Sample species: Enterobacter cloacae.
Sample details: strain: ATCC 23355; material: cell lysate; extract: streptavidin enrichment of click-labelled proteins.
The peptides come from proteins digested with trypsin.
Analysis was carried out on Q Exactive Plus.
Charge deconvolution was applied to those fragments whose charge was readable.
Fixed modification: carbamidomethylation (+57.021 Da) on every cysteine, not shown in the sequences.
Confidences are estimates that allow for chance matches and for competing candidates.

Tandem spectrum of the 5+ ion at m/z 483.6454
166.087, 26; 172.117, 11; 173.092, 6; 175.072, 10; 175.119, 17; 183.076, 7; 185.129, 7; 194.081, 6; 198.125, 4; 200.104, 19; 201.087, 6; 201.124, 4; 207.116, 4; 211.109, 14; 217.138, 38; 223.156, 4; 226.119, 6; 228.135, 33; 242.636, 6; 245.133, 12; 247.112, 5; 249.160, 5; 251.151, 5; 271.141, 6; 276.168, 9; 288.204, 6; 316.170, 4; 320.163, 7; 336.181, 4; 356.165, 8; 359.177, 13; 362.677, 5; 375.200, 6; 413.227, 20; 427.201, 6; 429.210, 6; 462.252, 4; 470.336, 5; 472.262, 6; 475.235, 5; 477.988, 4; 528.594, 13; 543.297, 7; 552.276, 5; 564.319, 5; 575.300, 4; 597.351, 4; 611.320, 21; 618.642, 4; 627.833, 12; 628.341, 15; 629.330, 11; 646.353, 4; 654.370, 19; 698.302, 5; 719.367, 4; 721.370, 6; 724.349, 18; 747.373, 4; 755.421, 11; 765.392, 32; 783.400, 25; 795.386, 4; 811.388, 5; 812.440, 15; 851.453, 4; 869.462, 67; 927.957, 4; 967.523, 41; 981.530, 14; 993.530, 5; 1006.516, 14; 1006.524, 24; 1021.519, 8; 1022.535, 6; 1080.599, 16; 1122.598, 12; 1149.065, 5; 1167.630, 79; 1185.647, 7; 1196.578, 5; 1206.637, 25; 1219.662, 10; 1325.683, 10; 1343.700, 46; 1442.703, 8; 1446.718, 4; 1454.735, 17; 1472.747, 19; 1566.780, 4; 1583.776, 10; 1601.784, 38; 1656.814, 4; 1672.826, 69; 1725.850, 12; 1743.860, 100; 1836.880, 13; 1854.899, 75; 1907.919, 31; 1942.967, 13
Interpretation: VQMLAQAAEEHSLHGGTGIAHTR
How sure: 99%
Mods: none | Monoisotopic mass: 2413.1921 Da | Intensity explained: 57% | From protein: Glutamine--fructose-6-phosphate aminotransferase [isomerizing] (glmS, A0A7H8UBY8) | Position in protein: 52-74 | Taxon: Enterobacter cloacae | Precursor neutral mass: 2413.191 Da | Stretches of unproven order: V1-Q2, S12-L13
What each peak is:
y1 +R: 175.119
y2 +T: 276.168
y3 +H: 413.227
y3++: 207.116
y4++ +A: 242.636
y5 +I: 597.351
y6 +G: 654.370
y7 +T: 755.421
y8 +G: 812.440
y9 +G: 869.462
y10 +H: 1006.516
y10+++: 336.181
y12 +SL: 1206.637
y13 +H: 1343.700
y14 +E: 1472.747
y15 +E: 1601.784
y16 +A: 1672.826
y17 +A: 1743.860
y19 +AQ: 1942.967
b2 +VQ: 228.135
b3 +M: 359.177
b4 +L: 472.262
b5 +A: 543.297
b22+++: 747.373
y9-H2O: 851.453
y13-H2O: 1325.683
y14-H2O: 1454.735
y15-H2O: 1583.776
y17-H2O: 1725.850
y18-NH3: 1854.899
y18-NH3++: 927.957
y22-H2O++: 1149.065
b2-NH3: 211.109
AE-CO internal: 173.092
AE-H2O internal: 183.076
LA internal: 185.129
AQ internal: 200.104
AE internal: 201.087
SL internal: 201.124
ML-CO internal: 217.138
LH-CO internal: 223.156
ML internal: 245.133
LH internal: 251.151
AQA internal: 271.141
MLA internal: 316.170